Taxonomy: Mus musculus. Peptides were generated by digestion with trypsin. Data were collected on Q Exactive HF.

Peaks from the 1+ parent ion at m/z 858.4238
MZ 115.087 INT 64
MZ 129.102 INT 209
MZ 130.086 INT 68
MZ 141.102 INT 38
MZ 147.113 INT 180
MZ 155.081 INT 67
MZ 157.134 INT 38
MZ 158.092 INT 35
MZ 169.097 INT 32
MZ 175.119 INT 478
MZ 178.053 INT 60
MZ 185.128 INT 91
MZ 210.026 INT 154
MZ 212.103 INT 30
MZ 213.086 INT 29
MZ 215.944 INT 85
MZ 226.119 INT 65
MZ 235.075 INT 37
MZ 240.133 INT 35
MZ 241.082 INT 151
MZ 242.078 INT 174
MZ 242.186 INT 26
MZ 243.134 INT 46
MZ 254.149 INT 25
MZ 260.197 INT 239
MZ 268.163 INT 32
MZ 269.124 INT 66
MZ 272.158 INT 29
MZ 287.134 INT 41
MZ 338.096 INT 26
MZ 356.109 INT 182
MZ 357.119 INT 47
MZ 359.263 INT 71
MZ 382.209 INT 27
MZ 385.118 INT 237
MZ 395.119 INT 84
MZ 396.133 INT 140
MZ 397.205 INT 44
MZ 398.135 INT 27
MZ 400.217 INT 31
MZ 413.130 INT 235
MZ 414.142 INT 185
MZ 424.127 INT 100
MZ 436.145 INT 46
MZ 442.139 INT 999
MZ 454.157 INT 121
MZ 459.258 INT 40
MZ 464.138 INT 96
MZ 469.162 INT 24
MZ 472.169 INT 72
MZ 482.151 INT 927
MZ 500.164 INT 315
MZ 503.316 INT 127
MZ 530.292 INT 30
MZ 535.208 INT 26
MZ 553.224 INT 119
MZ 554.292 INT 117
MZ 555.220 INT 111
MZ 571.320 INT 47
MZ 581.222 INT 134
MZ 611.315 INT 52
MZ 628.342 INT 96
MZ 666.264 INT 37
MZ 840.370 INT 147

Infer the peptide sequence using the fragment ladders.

The precursor at m/z 858.4238, charge 1+, has a neutral mass of 857.417 Da.

Beginning at water plus a proton (19.018), read the y ions from the C-terminus:
y1 147.113: +128.095 = K
y2 260.197: +113.084 = L/I
y3 359.263: +99.066 = V
y5 503.316: +144.053 = a mass that would fit G + S
Mass difference, last y ion to MH+: 355.11 = an open gap

b ions: N-terminus first, starting mass one proton (1.007):
b 241.082: +240.075 = an open gap
b 356.109: +115.027 = D
b 413.130: +57.021 = G
b 500.164: +87.034 = S
Last b ion to MH+ minus water: 340.25 = an open gap

From these steps alone: [240.075]DGSVLK. L stands for leucine or isoleucine, which have the same mass.

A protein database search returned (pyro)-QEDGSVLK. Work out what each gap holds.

240.075: (pyro)-QE, 240.075 by calculation
Total: 857.413 Da calculated, 857.417 Da from the precursor.

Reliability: firm
Identified fragments:
| m/z | ion |
|---|---|
| 129.102 | y1-H2O |
| 147.113 | y1 |
| 213.086 | a2 |
| 241.082 | b2 |
| 242.186 | y2-H2O |
| 260.197 | y2 |
| 356.109 | b3 |
| 359.263 | y3 |
| 395.119 | b4-H2O |
| 413.130 | b4 |
| 472.169 | a5 |
| 482.151 | b5-H2O |
| 500.164 | b5 |
| 503.316 | y5 |
| 581.222 | b6-H2O |